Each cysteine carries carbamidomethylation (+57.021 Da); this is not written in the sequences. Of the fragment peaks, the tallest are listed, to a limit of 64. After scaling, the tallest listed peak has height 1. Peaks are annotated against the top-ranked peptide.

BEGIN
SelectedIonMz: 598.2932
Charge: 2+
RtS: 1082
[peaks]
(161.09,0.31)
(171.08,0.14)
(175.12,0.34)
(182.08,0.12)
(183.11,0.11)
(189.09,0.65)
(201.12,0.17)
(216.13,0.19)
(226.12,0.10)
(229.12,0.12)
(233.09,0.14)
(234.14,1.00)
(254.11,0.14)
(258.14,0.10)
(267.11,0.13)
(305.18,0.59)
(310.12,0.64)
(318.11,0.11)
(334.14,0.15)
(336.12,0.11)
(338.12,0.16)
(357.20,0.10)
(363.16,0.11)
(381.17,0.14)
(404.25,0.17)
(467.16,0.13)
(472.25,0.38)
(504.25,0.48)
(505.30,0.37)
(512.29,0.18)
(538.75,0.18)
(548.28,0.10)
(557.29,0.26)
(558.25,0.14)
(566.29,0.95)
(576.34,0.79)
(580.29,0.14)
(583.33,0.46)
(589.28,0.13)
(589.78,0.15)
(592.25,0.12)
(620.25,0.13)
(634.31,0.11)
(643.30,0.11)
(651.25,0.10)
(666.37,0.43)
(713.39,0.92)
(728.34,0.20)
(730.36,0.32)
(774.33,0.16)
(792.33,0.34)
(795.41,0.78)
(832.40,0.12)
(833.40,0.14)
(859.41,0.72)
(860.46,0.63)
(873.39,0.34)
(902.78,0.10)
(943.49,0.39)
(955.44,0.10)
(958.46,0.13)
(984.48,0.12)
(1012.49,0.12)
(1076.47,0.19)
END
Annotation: 161.09 = a(2) | 171.08 = b(2)-H2O | 183.11 = internal TV-H2O | 189.09 = b(2) | 201.12 = internal TV | 216.13 = y(2)-H2O | 234.14 = y(2) | 258.14 = internal VAS | 305.18 = y(3) | 318.11 = b(3)-H2O | 336.12 = b(3) | 357.20 = y(7)++ | 404.25 = y(4) | 472.25 = y(9)-CH4SO++ | 504.25 = y(9)++ | 505.30 = y(5) | 566.29 = precursor-CH4SO++ | 576.34 = y(6) | 589.28 = precursor-H2O++ | 589.78 = precursor-NH3++ | 592.25 = a(5) | 620.25 = b(5) | 713.39 = y(7) | 728.34 = b(7)-CH4SO | 774.33 = b(7)-H2O | 792.33 = b(7) | 860.46 = y(8) | 873.39 = b(8)-H2O | 943.49 = y(9)-CH4SO
Call: STM(+15.99)FHATVASK
Certainty: 99%
Modified residues: oxidation on M3 | Explained intensity: 58% | Protein match: Myeloid cell nuclear differentiation antigen (MNDA, P41218) | Taxon: Homo sapiens | Precursor neutral mass: 1194.572 Da | Order not fixed by the main ion series: S1-T2, S10-K11

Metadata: Biological source: Homo sapiens. Supernatants were precipitated with trichloroacetic acid, reduced with DTT, alkylated with acrylamide and run on SDS-PAGE, then digested in-gel with trypsin. Peptides were separated by nano-UPLC on a C18 column and analysed by Q Exactive top-10 HCD; quantification used spectral counts. Experimental condition: material: monocyte culture supernatant (secretome); method: SDS-PAGE in-gel digest, nanoLC-MS/MS Q Exactive HCD, label-free. Peptides were generated by digestion with trypsin. The fragmentation method was HCD.